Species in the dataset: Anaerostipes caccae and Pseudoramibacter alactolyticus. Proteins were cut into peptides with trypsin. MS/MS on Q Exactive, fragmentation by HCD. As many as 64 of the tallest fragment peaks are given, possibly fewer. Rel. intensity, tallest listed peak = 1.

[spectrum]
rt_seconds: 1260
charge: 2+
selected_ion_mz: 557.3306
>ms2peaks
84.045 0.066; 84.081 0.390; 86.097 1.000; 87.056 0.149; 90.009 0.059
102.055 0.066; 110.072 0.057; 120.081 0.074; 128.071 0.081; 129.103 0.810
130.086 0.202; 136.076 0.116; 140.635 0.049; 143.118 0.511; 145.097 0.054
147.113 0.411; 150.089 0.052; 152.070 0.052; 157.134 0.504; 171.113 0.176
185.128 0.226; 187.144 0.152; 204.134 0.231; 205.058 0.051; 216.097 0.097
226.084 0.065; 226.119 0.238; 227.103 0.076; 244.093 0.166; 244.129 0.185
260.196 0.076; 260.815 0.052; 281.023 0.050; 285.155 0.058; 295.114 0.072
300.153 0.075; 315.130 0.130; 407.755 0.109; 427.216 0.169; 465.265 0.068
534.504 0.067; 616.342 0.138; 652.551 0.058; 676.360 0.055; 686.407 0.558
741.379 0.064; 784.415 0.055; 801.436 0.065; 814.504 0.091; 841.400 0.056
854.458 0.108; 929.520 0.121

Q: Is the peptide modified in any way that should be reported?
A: None.

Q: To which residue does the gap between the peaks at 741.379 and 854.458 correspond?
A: The observed gap, 113.079, agrees with the residue mass of leucine or isoleucine (L/I), 113.084.

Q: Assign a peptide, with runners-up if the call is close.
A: ALDKPESLIK (prob. 99%)

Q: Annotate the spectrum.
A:
ion	m/z
immonium E-H2O	84.045
immonium K-NH3	84.081
immonium L/I	86.097
immonium E	102.055
y1-H2O	129.103
y1-NH3	130.086
y1	147.113
a2	157.134
b2	185.128
PE internal	227.103
DK internal	244.129
y2	260.196
b3	300.153
y7++	407.755
PESL internal	427.216
y8++	465.265
y6	686.407
b7	741.379
y7	814.504
b8	854.458
y8	929.520

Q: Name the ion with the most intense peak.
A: Assignment for m/z 86.097: immonium L/I, i.e. the immonium ion of leucine or isoleucine.